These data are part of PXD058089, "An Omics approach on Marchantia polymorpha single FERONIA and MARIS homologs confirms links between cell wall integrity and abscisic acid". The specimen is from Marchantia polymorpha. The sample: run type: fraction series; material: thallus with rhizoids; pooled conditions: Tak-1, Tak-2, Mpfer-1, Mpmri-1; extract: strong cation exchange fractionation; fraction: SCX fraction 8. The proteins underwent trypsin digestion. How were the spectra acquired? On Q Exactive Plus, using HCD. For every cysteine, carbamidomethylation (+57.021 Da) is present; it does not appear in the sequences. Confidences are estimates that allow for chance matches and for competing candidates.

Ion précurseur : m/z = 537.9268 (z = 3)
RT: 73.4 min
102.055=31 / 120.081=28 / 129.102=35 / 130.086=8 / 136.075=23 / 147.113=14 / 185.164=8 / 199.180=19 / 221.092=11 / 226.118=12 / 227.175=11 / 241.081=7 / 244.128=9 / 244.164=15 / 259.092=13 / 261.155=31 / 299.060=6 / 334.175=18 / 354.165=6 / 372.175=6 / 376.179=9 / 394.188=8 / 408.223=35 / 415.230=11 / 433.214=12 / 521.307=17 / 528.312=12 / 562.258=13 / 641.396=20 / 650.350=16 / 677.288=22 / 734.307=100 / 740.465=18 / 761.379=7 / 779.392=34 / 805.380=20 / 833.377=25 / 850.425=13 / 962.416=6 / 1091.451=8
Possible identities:
* RFEEDGVEEIFNK (confidence 99%)
Elemental formula: C71H106N18O25
Calculated mass: 1610.7577 Da
Order not fixed by the main ion series: R1-E3
Marked peaks:
147.113 y1
261.155 y2
408.223 y3
521.307 y4
650.350 y5
779.392 y6
433.214 b3
562.258 b4
677.288 b5
734.307 b6
833.377 b7
962.416 b8
1091.451 b9
129.102 y1-H2O
130.086 y1-NH3
244.128 y2-NH3
761.379 y6-H2O
805.380 a7
241.081 internal EE-H2O
259.092 internal EE
354.165 internal EEI-H2O
372.175 internal EEI
102.055 imm. E
120.081 imm. F